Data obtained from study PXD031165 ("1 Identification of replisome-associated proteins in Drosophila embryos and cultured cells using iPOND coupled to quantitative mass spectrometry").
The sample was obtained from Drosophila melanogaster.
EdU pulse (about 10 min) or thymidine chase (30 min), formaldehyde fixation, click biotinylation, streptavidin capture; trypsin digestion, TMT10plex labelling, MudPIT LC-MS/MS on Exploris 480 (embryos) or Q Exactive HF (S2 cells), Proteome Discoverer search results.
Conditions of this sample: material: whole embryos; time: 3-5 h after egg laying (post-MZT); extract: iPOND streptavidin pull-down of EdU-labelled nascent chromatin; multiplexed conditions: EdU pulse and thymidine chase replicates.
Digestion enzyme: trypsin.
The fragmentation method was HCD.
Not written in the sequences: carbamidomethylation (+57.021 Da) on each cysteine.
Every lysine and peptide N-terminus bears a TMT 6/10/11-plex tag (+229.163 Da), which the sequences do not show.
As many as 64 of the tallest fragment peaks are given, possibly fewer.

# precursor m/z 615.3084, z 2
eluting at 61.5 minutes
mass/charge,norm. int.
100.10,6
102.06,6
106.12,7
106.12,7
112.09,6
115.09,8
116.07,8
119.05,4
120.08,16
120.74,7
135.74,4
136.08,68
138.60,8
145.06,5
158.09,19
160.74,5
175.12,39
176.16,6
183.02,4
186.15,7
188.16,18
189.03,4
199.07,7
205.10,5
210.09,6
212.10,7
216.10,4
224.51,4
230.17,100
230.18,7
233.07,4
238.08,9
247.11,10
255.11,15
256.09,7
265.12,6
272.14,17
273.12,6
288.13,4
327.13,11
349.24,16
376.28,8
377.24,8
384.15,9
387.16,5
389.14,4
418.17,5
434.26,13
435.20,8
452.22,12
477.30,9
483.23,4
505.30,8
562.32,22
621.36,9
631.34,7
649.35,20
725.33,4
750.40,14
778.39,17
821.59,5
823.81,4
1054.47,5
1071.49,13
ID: FGAGSEYNR
Reliability: 99%
Competing matches: -
Mods: only the fixed ones | Elemental formula: C51[13C]4H81N14[15N]O17 | Error: -1.4 ppm | Matched intensity: 63% | Backbone bonds with an ion: 7 of 8 | From protein: General transcription factor IIF subunit 1 (TfIIFalpha, Q05913) | Species: Drosophila melanogaster | Order not shown by the fragments: Y7-N8
Fragment matches:
mz,ion
102.06,immonium E
112.09,immonium R-NH3
120.08,immonium F
136.08,immonium Y
145.06,internal-GS
158.09,y1-NH3
175.12,y1
216.10,internal-AGS
230.17,whole tag
272.14,y2-NH3
273.12,internal-GAGS
349.24,a1
377.24,b1
434.26,b2
435.20,y3-NH3
452.22,y3
477.30,a3
505.30,b3
562.32,b4
621.36,a5
631.34,b5-H2O
649.35,b5
725.33,y6
750.40,a6
778.39,b6